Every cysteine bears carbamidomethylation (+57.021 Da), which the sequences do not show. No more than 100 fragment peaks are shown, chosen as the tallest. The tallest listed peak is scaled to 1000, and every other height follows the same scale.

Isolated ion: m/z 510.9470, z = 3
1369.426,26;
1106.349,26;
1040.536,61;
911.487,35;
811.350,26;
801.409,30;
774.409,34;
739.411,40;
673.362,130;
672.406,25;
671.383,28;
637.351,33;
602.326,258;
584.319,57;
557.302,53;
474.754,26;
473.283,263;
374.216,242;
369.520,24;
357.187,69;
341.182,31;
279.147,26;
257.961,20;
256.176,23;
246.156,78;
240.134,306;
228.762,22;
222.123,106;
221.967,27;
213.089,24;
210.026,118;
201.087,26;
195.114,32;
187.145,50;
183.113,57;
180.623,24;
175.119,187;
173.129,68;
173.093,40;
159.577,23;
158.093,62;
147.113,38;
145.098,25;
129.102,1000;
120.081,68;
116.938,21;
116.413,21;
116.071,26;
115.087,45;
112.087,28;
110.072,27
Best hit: EKTLRETAEVQAR (very high)
Modified residues: none | Molecular formula: C63H111N21O23 | Error: +2.0 ppm | Matched intensity: 49% | Protein match: Translation initiation factor IF-2, chloroplastic (LtaPh_2211900, A0A640KHR1) | Residues: 805-817 | Protein's organism: Leishmania tarentolae | Precursor neutral mass: 1529.819 Da
Interpreted peaks: 112.087 [R-NH3 immonium] | 145.098 [internal-TA-CO] | 158.093 [y1-NH3] | 173.093 [internal-TA] | 175.119 [y1] | 201.087 [internal-AE] | 240.134 [b2-H2O] | 246.156 [y2] | 341.182 [b3-H2O] | 357.187 [y3-NH3] | 374.216 [y3] | 473.283 [y4] | 584.319 [y5-H2O] | 602.326 [y5] | 637.351 [y11^2+] | 673.362 [y6] | 739.411 [b6-H2O] | 774.409 [y7] | 911.487 [b8-H2O] | 1040.536 [b9-H2O]

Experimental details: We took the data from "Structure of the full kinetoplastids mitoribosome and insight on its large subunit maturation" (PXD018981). The study covers Leishmania tarentolae and Trypanosoma cruzi cruzi. Digested with trypsin. Mass spectrometer: Q Exactive. Fragmentation method: HCD.